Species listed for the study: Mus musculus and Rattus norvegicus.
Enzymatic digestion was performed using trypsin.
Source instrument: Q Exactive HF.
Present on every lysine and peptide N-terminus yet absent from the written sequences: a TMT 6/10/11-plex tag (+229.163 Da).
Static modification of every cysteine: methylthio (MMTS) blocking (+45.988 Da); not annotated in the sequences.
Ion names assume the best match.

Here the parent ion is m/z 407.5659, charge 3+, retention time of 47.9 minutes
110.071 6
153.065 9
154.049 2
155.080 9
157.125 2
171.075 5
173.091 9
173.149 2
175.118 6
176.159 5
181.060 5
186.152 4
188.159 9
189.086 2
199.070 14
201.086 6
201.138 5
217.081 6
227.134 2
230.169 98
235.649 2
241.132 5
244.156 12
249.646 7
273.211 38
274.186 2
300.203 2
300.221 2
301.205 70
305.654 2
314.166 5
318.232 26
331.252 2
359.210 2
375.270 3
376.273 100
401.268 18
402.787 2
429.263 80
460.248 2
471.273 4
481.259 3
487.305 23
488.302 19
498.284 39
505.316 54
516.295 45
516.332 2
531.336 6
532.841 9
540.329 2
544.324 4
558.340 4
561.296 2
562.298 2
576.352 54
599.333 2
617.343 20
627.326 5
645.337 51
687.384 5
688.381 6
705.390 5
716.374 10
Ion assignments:
| m/z | ion |
|---|---|
| 376.273 | y1 |
| 505.316 | y2 |
| 576.352 | y3 |
| 705.390 | y4 |
| 301.205 | b1 |
| 429.263 | b2 |
| 516.295 | b3 |
| 645.337 | b4 |
| 716.374 | b5 |
| 487.305 | y2-H2O |
| 244.156 | y2-H2O(2+) |
| 558.340 | y3-H2O |
| 687.384 | y4-H2O |
| 498.284 | b3-H2O |
| 627.326 | b4-H2O |
| 273.211 | a1 |
| 401.268 | a2 |
| 488.302 | a3 |
| 617.343 | a4 |
| 688.381 | a5 |
| 173.091 | int(EA-CO) |
| 189.086 | int(SE-CO) |
| 199.070 | int(SE-H2O) |
| 201.086 | int(EA) |
| 217.081 | int(SE) |
| 230.169 | cleaved tag |
Ranking:
1. AQSEAEK (prob. 99%)
PTMs: only the fixed ones
Elemental formula: C46[13C]8H91N11[15N]2O18
Mass error: -4.5 ppm
Intensity explained: 82%
Bonds covered: 6 of 6
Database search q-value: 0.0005
Neutral mass: 1219.676 Da
Residues the ladder does not order: none